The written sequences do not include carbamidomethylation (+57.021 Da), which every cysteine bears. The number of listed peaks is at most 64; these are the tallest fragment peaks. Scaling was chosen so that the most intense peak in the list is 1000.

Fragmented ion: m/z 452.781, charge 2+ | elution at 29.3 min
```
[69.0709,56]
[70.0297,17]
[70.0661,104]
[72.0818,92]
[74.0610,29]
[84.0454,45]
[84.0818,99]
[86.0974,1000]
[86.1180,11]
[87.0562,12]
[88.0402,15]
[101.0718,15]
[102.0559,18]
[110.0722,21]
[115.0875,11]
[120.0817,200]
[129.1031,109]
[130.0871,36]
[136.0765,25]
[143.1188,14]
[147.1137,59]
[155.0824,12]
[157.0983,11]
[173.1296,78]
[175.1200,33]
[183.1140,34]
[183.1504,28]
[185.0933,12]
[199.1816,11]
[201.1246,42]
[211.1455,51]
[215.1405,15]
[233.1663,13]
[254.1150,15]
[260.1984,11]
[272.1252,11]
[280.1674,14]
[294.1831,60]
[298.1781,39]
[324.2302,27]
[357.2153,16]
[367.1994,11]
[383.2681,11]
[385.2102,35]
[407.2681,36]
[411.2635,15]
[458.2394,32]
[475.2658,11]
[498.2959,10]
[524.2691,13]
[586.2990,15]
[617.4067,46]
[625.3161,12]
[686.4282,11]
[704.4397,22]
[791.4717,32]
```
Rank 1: ISSPLIFK
Probability: 90%
Modifications: none
Monoisotopic mass: 903.5430 Da
Intensity explained: 80%
Bond coverage: 7 of 7
Source protein: rRNA adenine N(6)-methyltransferase (PF3D7_1415800, Q8ILT8)
Location: 174-181
Species: Plasmodium falciparum
Measured neutral mass: 903.547 Da
Order taken from the database: none
Explained peaks:
```
[69.0709,56] "n/a"
[70.0297,17] "n/a"
[70.0661,104] "immonium P"
[72.0818,92] "n/a"
[74.0610,29] "n/a"
[84.0454,45] "n/a"
[84.0818,99] "immonium K-NH3"
[86.0974,1000] "immonium L/I"
[86.1180,11] "n/a"
[87.0562,12] "n/a"
[88.0402,15] "n/a"
[101.0718,15] "n/a"
[102.0559,18] "n/a"
[110.0722,21] "n/a"
[115.0875,11] "n/a"
[120.0817,200] "immonium F"
[129.1031,109] "y1-H2O"
[130.0871,36] "y1-NH3"
[136.0765,25] "n/a"
[143.1188,14] "n/a"
[147.1137,59] "y1"
[155.0824,12] "n/a"
[157.0983,11] "internal SP-CO"
[173.1296,78] "a2"
[175.1200,33] "n/a"
[183.1140,34] "b2-H2O"
[183.1504,28] "internal PL-CO"
[185.0933,12] "internal SP"
[199.1816,11] "n/a"
[201.1246,42] "b2"
[211.1455,51] "internal PL"
[215.1405,15] "n/a"
[233.1663,13] "n/a"
[254.1150,15] "internal SSP-H2O"
[260.1984,11] "n/a"
[272.1252,11] "internal SSP"
[280.1674,14] "internal SPL-H2O"
[294.1831,60] "y2"
[298.1781,39] "internal SPL"
[324.2302,27] "internal PLI"
[357.2153,16] "a4"
[367.1994,11] "b4-H2O"
[383.2681,11] "n/a"
[385.2102,35] "b4"
[407.2681,36] "y3"
[411.2635,15] "internal SPLI"
[458.2394,32] "n/a"
[475.2658,11] "n/a"
[498.2959,10] "b5"
[524.2691,13] "n/a"
[586.2990,15] "n/a"
[617.4067,46] "y5"
[625.3161,12] "n/a"
[686.4282,11] "y6-H2O"
[704.4397,22] "y6"
[791.4717,32] "y7"
```

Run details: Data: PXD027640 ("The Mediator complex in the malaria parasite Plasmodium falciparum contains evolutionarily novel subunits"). The sample originates from Plasmodium falciparum 3D7. Conditions of this sample: strain: 3D7; genotype: PfMed31 HA-tagged; treatment: bait: PfMed31-HA. Enzymatic digestion was performed using trypsin. Spectra were acquired on Q Exactive.